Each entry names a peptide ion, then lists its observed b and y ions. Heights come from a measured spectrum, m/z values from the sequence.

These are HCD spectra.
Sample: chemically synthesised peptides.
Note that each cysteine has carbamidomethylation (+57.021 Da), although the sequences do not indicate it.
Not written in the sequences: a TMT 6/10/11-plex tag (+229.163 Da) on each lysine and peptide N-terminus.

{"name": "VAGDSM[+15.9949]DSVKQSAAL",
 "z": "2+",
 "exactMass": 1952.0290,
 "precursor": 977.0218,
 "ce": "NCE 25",
 "mzs": [329.239,400.276,457.297,489.267,572.324,659.356,732.892,796.921,806.392,812.906,840.437,846.525,875.956,911.474,921.419,1008.451,1032.625,1107.519,1147.652,1381.719,1553.768,1624.805],
 "intensities": [380,210,50,30,800,40,170,310,30,20,260,150,700,1000,480,30,450,60,40,230,50,60],
 "assignment": ["b1","b2","b3","y5","b4","b5","b10++","b11++","b6","y14++","b12++","y6","b13++","b14++","b7","b8","y8","b9","y9","y11","y13","y14"]}

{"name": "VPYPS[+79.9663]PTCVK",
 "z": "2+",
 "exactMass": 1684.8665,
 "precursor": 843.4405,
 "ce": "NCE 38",
 "mzs": [329.239,376.276,417.241,426.291,475.344,549.267,589.355,635.375,736.422,833.475],
 "intensities": [1000,320,60,80,140,70,280,160,70,390],
 "assignment": ["b1","y1","y5++","b2","y2","y7++","b3","y3","y4","y5"]}

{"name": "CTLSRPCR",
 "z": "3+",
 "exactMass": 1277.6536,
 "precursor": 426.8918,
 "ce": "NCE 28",
 "mzs": [175.119,216.605,390.201,424.237,432.202,445.237,491.249,552.778,604.333,691.365],
 "intensities": [889,222,222,444,1000,111,778,333,222,111],
 "assignment": ["y1","y3++","b1","b5++","y3","y7++","b2","b7++","b3","b4"]}

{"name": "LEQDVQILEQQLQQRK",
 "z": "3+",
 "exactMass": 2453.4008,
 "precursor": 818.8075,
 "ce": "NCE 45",
 "mzs": [343.254,376.276,451.293,472.297,532.377,579.351,600.355,643.873,660.435,700.415,715.382,756.957,788.494,814.451,870.520,901.578,942.509,1029.637,1055.593,1056.584,1157.695,1168.677,1286.738,1297.720,1399.822,1512.906,1640.964],
 "intensities": [270,260,10,270,30,30,130,10,30,20,1000,10,40,300,10,50,450,50,100,50,80,30,70,20,70,40,20],
 "assignment": ["b1","y1","y5++","b2","y2","y7++","b3","y8++","y3","y9++","b4","y10++","y4","b5","y12++","y5","b6","y6","b7","y15++","y7","b8","y8","b9","y9","y10","y11"]}

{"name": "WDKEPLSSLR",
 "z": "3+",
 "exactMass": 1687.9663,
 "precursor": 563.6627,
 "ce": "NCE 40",
 "mzs": [175.119,288.203,336.706,375.235,416.250,444.771,462.267,509.292,531.276,557.818,575.351,579.856,614.361,637.369,657.877,672.404,701.393,757.935,801.446,1017.577,1273.731,1314.746],
 "intensities": [1000,100,10,60,150,180,130,770,500,200,50,530,300,200,240,740,210,220,100,30,30,20],
 "assignment": ["y1","y2","y6++","y3","b1","b3++","y4","b4++","b2","b5++","y5","y8++","b6++","y9++","b7++","y6","b8++","b9++","y7","b4","y9","b7"]}

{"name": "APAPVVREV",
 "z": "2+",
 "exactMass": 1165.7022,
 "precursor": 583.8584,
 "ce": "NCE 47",
 "mzs": [118.086,247.129,301.207,349.713,398.260,403.230,460.798,469.297,502.298,566.350,601.367,665.418,698.420,764.487,769.457,866.509],
 "intensities": [20,20,620,10,90,120,40,1000,80,40,40,280,150,40,60,300],
 "assignment": ["y1","y2","b1","y6++","b2","y3","b7++","b3","y4","b4","y5","b5","y6","b6","y7","y8"]}

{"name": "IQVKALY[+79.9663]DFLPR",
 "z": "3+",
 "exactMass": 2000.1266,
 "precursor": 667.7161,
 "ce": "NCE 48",
 "mzs": [175.119,272.172,343.254,385.256,464.323,471.313,499.842,532.324,556.384,570.381,647.351,677.899,735.412,890.381,927.639,1003.465,1074.502],
 "intensities": [650,990,540,180,280,560,270,1000,190,200,60,50,330,40,30,40,70],
 "assignment": ["y1","y2","b1","y3","b4++","b2","b5++","y4","b6++","b3","y5","b7++","b8++","y6","b4","y7","y8"]}

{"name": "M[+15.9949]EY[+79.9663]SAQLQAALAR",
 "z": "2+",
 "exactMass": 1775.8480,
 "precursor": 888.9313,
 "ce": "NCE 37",
 "mzs": [175.119,246.156,359.240,377.206,430.277,501.314,506.248,629.373,742.457,749.278,836.310,870.516,907.347,941.553,1028.585,1035.406,1148.490,1271.614,1400.657,1602.744],
 "intensities": [1000,320,310,200,320,390,100,330,380,40,80,220,130,290,310,210,80,180,190,50],
 "assignment": ["y1","y2","y3","b1","y4","y5","b2","y6","y7","b3","b4","y8","b5","y9","y10","b6","b7","y11","y12","b12"]}

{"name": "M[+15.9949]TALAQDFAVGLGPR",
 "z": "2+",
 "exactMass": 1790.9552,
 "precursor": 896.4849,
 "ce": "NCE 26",
 "mzs": [175.119,272.172,329.193,377.206,442.277,478.253,499.299,530.283,549.290,598.367,662.374,669.404,733.412,816.473,861.470,931.500,976.497,1059.558,1123.566,1130.595,1194.603,1243.679,1293.671,1314.716,1415.764,1463.777],
 "intensities": [220,40,90,300,40,130,170,30,230,180,270,140,240,1000,150,160,550,270,50,370,90,250,130,270,310,90],
 "assignment": ["y1","y2","y3","b1","y4","b2","y5","y10++","b3","y6","b4","y7","b5","y8","b6","y9","b7","y10","b8","y11","b9","y12","b10","y13","y14","b12"]}

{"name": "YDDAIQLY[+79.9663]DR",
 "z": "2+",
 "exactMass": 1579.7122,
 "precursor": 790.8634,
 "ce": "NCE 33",
 "mzs": [175.119,290.146,393.234,508.260,533.176,623.287,646.260,694.325,774.318,807.409,887.402,935.467,958.439,1048.551,1073.466,1188.493,1291.581,1406.608],
 "intensities": [970,70,210,490,100,1000,150,370,90,470,100,310,670,150,310,90,30,250],
 "assignment": ["y1","y2","b1","b2","y3","b3","y4","b4","y5","b5","y6","b6","y7","b7","y8","y9","b8","b9"]}

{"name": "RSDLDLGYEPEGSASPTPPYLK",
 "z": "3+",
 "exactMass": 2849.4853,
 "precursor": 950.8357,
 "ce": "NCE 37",
 "mzs": [294.669,375.242,376.276,386.271,408.724,423.768,465.266,489.360,493.777,566.334,575.309,588.330,639.830,645.369,652.423,688.356,701.414,749.476,752.878,781.388,816.441,824.904,846.529,860.423,903.939,929.525,947.576,952.465,986.547,1002.989,1044.629,1131.661,1149.610,1202.698,1278.653,1346.752,1504.748,1561.770,1648.802,1806.871],
 "intensities": [60,240,440,50,260,890,20,340,110,10,100,160,290,10,260,60,50,600,100,110,490,130,1000,70,70,80,70,10,110,20,170,60,90,20,280,20,40,10,10,20],
 "assignment": ["b3++","y4++","y1","b1","b5++","y5++","b6++","y2","b7++","y8++","b8++","b3","b9++","y10++","y3","b10++","b4","y4","b11++","b12++","b5","b13++","y5","b14++","b15++","b6","y6","b16++","b7","b17++","y7","y8","b8","y9","b9","y11","b11","b12","b13","b15"]}

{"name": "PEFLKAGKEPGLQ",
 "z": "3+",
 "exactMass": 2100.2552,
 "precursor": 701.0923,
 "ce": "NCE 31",
 "mzs": [147.076,260.160,414.235,456.266,537.342,572.860,601.371,603.334,693.429,716.418,749.971,780.000,823.506,844.521,888.027,900.535,921.558,957.557,978.100,1028.594],
 "intensities": [567,108,1000,540,594,324,81,189,405,270,216,162,513,757,81,297,162,324,243,216],
 "assignment": ["y1","y2","y4","b2","b5++","b6++","b7++","b3","y9++","b4","y10++","b8++","y11++","b9++","y12++","y6","b11++","y7","b12++","y8"]}

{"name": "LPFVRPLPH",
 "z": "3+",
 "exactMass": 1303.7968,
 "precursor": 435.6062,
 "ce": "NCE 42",
 "mzs": [156.077,253.130,343.254,366.214,421.776,440.307,463.266,470.303,481.782,526.845,587.375,619.367,686.444,718.436,865.504,962.557],
 "intensities": [530,300,1000,10,550,70,20,310,20,150,320,20,100,30,40,30],
 "assignment": ["y1","y2","b1","y3","b5++","b2","y4","b6++","y8++","b7++","b3","y5","b4","y6","y7","y8"]}

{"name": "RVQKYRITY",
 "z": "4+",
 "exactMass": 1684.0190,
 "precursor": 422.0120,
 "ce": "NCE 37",
 "mzs": [182.081,193.639,243.174,283.129,307.203,324.224,378.578,386.271,430.612,468.306,485.340,485.832,536.821,552.314,567.363,613.398,650.385,715.377],
 "intensities": [1000,233,47,326,70,349,395,116,302,604,465,93,419,372,535,186,256,419],
 "assignment": ["y1","b1++","b2++","y2","b3++","b4+++","b5+++","b1","b6+++","b7+++","b2","b4++","y6++","y4","b5++","b3","y8++","y5"]}